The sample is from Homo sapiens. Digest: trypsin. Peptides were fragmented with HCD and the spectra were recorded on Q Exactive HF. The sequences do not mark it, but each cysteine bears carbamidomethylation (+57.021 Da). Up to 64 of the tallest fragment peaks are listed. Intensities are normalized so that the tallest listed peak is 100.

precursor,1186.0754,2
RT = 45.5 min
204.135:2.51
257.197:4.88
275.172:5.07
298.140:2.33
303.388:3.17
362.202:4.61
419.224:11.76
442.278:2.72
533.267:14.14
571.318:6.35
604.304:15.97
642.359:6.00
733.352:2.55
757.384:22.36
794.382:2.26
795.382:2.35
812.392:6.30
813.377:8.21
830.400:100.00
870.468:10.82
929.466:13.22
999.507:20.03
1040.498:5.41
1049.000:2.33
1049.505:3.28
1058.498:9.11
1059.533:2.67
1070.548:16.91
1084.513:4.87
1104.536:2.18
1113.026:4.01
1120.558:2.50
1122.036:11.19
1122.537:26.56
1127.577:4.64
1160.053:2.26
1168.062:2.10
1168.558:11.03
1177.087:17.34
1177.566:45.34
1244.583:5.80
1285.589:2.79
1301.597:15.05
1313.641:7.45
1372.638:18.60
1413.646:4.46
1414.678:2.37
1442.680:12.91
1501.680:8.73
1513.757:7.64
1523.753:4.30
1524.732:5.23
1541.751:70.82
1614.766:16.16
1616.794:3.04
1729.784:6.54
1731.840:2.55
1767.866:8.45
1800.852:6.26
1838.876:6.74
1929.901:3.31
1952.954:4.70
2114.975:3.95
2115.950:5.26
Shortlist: {"KKGQEADLEAGGEEVPEANGSAGK": 0.99}
Modified residues: none
Elemental formula: C97H159N29O40
Precursor mass error: +2.7 ppm
Intensity explained: 93%
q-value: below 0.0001
Protein: Cell growth-regulating nucleolar protein (LYAR, Q9NX58)
Position in protein: 224-247
Protein's organism: Homo sapiens
Precursor neutral mass: 2370.136 Da
Annotated peaks: 204.135: y2, 275.172: y3, 362.202: y4, 419.224: y5, 533.267: y6, 604.304: y7, 733.352: y8, 830.400: y9, 929.466: y10, 1058.498: y11, 1244.583: y13, 1301.597: y14, 1372.638: y15, 1501.680: y16, 1614.766: y17, 1729.784: y18, 1800.852: y19, 1929.901: y20, 2114.975: y22, 1122.036: y23^2, 257.197: b2, 442.278: b4, 571.318: b5, 642.359: b6, 757.384: b7, 870.468: b8, 999.507: b9, 1070.548: b10, 1127.577: b11, 1313.641: b13, 1442.680: b14, 1541.751: b15, 1767.866: b17, 1838.876: b18, 1952.954: b19, 1049.000: b21^2, 1084.513: b22^2, 1113.026: b23^2, 812.392: y9-H2O, 813.377: y9-NH3, 1040.498: y11-H2O, 1523.753: b15-H2O, 1524.732: b15-NH3, 1414.678: a14, 1513.757: a15, 1177.087: precursor-H2O^2, 1177.566: precursor-NH3^2, 298.140: int(PEA), 1049.505: b21^2 iso1, 1122.537: y23^2 iso1